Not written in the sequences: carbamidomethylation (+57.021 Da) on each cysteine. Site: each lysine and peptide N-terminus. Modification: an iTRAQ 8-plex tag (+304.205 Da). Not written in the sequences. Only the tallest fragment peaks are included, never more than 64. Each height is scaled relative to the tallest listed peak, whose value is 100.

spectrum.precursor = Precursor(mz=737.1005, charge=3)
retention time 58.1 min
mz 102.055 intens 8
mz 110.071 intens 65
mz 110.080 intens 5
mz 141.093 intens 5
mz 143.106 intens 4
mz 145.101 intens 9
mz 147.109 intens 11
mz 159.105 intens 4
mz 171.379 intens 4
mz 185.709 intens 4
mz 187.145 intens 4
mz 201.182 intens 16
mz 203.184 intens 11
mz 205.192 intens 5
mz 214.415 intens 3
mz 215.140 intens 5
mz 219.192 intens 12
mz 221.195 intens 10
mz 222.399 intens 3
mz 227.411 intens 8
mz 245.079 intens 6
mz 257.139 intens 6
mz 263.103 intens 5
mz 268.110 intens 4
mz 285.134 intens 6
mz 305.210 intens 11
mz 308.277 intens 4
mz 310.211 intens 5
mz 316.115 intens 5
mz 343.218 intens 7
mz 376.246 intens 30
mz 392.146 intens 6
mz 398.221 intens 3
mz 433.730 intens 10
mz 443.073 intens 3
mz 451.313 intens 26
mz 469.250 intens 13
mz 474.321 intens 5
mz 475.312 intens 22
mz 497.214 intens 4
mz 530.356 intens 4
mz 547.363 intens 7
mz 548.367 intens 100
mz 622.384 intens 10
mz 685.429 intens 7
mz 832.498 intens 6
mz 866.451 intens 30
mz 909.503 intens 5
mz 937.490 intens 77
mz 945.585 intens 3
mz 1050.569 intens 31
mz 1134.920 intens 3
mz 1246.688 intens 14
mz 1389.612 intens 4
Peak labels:
y1 +K: 451.313
y2 +P: 548.367
y3 +H: 685.429
y3(2+): 343.218
y4 +F: 832.498
y5 +I: 945.585
b1 +A: 376.246
b2 +V: 475.312
b3 +F: 622.384
b5 +DE: 866.451
b6 +A: 937.490
b7 +I: 1050.569
y2-18: 530.356
b9-18: 1246.688
int(LT-28): 187.145
int(LT): 215.140
int(FH-28): 257.139
int(FD): 263.103
int(FH): 285.134
int(DEA): 316.115
int(FDE): 392.146
imm. E: 102.055
imm. H: 110.071
intact tag: 305.210
Likeliest peptide: AVFDEAILTIFHPK
Confidence: 0.99
Next best: none in contention
Modifications: only the fixed ones
Molecular formula: C91[13C]14H165N23[15N]2O26
Cleavages seen: 11 of 13
Neutral mass: 2208.280 Da
Residues the ladder does not order: D4-E5, L8-T9

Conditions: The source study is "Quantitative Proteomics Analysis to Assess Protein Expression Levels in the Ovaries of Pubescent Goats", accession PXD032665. Organism: Capra hircus. Conditions of this sample: strain: Anhui white goat; material: ovary; itraq mix: prepubertal and pubertal ovaries. The peptides result from digestion with trypsin. Tandem mass spectra were obtained on Q Exactive HF.